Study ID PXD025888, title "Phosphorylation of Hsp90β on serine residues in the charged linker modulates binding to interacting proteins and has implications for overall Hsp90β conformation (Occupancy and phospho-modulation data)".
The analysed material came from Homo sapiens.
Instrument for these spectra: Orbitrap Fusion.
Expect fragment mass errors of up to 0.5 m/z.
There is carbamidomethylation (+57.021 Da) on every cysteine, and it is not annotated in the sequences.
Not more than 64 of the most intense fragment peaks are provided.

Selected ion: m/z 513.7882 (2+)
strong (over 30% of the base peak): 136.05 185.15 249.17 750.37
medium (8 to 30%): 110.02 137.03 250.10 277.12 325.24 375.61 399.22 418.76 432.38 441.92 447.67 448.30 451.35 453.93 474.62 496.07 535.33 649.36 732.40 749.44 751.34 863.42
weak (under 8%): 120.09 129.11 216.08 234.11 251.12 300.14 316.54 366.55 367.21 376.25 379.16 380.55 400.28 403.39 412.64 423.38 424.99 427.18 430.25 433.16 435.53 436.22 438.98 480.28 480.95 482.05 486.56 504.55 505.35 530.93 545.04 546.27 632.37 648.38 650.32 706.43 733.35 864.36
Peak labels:
185.15	y_1+
300.14	y_2+
399.22	y_3+
535.33	y_4+
649.36	y_5+
325.24	y_5++
750.37	y_6+
375.61	y_6++
863.42	y_7+
432.38	y_7++
277.12	b_2+
632.37	y_5-NH3+
732.40	y_6-H2O+
249.17	a_2+
400.28	y_3+ M+1
650.32	y_5+ M+1
751.34	y_6+ M+1
864.36	y_7+ M+1
Shortlist:
1. YLTNK[+8.0142]VDR[+10.0083] - 0.99
Precursor error: -0.6 ppm | Share of listed intensity explained: 49% | Bond coverage: 7 of 7 | Protein: Phosphoribosylformylglycinamidine synthase (PFAS, O15067) | Position in protein: 679-686 | Organism: Homo sapiens